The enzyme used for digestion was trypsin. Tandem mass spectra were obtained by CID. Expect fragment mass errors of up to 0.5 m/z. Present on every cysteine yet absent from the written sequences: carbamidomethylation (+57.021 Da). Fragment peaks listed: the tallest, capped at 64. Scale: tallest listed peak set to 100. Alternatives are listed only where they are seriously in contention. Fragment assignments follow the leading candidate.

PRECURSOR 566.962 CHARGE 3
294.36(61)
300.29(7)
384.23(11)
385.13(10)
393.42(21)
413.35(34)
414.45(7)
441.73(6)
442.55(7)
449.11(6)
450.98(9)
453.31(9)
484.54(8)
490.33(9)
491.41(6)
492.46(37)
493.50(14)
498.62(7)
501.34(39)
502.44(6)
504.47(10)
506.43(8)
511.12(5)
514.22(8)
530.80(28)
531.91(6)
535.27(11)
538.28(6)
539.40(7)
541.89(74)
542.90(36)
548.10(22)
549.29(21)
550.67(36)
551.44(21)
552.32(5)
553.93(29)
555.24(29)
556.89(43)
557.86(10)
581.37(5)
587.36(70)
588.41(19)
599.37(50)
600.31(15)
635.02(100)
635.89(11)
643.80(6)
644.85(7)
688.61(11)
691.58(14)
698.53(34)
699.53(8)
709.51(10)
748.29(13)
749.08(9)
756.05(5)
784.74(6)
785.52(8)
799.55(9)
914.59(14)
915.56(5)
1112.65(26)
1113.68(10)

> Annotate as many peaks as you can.
y4 490.33
y5 587.36
y5^2 294.36
y7 785.52
y7^2 393.42
y8^2 450.98
y9^2 501.34
y10^2 550.67
y11^2 643.80
b3 300.29
b4 413.35
b5 599.37
b6 698.53
b7 799.55
b8 914.59
b9^2 506.43
b10 1112.65
b10^2 556.89
y9-H2O^2 492.46
y11-H2O^2 635.02
y12-H2O^2 691.58
y13-H2O^2 756.05
b5-H2O 581.37
b10-H2O^2 548.10
b4 13C 414.45
y5 13C 588.41
b5 13C 600.31
b6 13C 699.53
b8 13C 915.56
b10 13C 1113.68

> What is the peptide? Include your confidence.
LGELWVTDPTPDSLR, almost certain, 99%

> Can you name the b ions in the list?
b3, b4, b5, b6, b7, b8, b9 and b10.

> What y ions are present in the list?
y4, y5, y7, y8, y9, y10 and y11.

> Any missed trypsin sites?
None.

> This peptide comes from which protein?
Tenascin-X (TNXB, P22105), residues 1677 to 1691.